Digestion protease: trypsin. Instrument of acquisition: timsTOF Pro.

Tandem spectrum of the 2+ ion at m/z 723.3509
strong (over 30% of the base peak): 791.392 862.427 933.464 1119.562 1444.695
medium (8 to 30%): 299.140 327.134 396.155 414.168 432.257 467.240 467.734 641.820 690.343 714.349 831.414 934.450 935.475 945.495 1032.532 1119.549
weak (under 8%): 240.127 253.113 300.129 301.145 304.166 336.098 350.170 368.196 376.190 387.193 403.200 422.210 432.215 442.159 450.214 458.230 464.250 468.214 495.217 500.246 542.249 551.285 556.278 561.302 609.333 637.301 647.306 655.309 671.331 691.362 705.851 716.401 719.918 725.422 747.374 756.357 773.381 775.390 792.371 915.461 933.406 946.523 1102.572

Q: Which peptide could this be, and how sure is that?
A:
- YYSVAATEEEKR | 99%

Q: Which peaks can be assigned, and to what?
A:
299.140  a2
327.134  b2
350.170  YSV internal
387.193  y6-H2O(2+)
396.155  b3-H2O
414.168  b3
432.257  y3
458.230  y8-H2O(2+)
467.240  y8(2+)
551.285  y10-H2O(2+)
561.302  y4
637.301  b6-H2O
641.820  y11(2+)
655.309  b6
690.343  y5
714.349  precursor-H2O(2+)
756.357  b7
773.381  y6-H2O
791.392  y6
862.427  y7
915.461  y8-H2O
933.464  y8
1032.532  y9
1119.562  y10

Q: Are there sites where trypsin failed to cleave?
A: 1 (after K11).

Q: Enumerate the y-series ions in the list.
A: y3, y4, y5, y6, y7, y8, y9, y10 and y11.

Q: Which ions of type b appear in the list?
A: b2, b3, b6 and b7.

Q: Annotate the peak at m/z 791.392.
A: Ion: y6. m/z: 791.392. Corresponds to the last 6 residues (TEEEKR), charge 1+.